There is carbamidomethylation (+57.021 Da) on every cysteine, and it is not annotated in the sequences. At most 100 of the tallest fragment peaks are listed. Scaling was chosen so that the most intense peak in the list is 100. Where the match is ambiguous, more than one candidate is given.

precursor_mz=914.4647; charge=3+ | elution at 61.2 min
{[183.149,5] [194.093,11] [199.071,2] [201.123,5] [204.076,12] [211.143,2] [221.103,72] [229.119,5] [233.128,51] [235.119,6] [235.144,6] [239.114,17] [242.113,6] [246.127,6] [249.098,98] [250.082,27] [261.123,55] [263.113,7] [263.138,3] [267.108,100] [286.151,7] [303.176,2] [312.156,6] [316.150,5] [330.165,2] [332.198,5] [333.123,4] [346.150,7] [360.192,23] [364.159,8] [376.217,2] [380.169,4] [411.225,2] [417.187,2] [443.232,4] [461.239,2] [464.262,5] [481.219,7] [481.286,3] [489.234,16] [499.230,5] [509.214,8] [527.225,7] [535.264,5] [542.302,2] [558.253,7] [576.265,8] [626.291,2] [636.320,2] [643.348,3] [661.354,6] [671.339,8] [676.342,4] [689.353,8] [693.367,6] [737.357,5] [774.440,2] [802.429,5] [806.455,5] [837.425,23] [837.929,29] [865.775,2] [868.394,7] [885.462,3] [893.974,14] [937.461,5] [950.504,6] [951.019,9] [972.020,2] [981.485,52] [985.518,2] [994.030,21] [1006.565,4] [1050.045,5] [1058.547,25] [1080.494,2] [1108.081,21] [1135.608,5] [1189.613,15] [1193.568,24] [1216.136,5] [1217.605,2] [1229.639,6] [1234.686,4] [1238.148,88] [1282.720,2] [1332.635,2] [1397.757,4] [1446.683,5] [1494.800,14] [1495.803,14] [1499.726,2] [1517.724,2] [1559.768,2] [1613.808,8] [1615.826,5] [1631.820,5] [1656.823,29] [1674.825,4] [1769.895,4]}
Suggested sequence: EHPYVESLLPLNRPDIMTTTMQR (confident, 99%)
PTMs: none
Error: +1.7 ppm
Protein: EF-hand domain-containing protein (LMXM_15_1340, E9AQC6)
Species: Leishmania mexicana
Ion assignments: 267.11 (b2) | 249.10 (b2-H2O) | 1238.15 (y21^2+) | 261.12 (int PY) | 981.49 (y8) | 233.13 (int PY-CO) | 837.93 (y14^2+ iso1) | 1656.82 (y14-NH3) | 1058.55 (y18^2+) | 1193.57 (y10) | 360.19 (int PYV) | 837.43 (y14^2+) | 994.03 (y17^2+) | 1108.08 (y19^2+) | 239.11 (a2) | 489.23 (int PYVE) | 1189.61 (y20^2+) | 893.97 (y15^2+) | 576.27 (int PYVES) | 509.21 (b4-H2O) | 364.16 (b3) | 689.35 (int PYVESL) | 868.39 (y7) | 346.15 (b3-H2O) | 527.23 (b4) | 286.15 (y2-NH3) | 235.12 (int HP) | 235.14 (int YV-CO) | 693.37 (int PLNRPD) | 950.50 (y16^2+) | 1229.64 (y21-NH3^2+) | 312.16 (int ESL-H2O) | 229.12 (int VE) | 1446.68 (y12-NH3) | 201.12 (int SL) | 737.36 (y6) | 1050.05 (y18-NH3^2+) | 183.15 (int LP-CO) | 316.15 (int VES) | 499.23 (a4) | 535.26 (y4) | 1769.90 (y15-NH3) | 481.29 (int PLNR) | 885.46 (y15-NH3^2+) | 263.14 (int YV) | 211.14 (int LP) | 1559.77 (y13-NH3) | 636.32 (y5) | 626.29 (b5) | 417.19 (y3-NH3) | 1332.64 (y11-NH3) | 985.52 (y17-NH3^2+) | 303.18 (y2) | 330.17 (int ESL)

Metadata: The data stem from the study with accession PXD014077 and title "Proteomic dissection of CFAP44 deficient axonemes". The sample was obtained from Leishmania mexicana MHOM/GT/2001/U1103. Conditions of this sample: strain: MHOM/GT/2001/U1103 Cas9 T7; material: flagellar skeletons (axonemes) of promastigotes; genotype: parental (Cas9 T7); extract: detergent- and salt-insoluble flagellar skeleton fraction. Enzyme used for proteolysis: trypsin. Tandem mass spectra were obtained on Q Exactive by means of HCD fragmentation.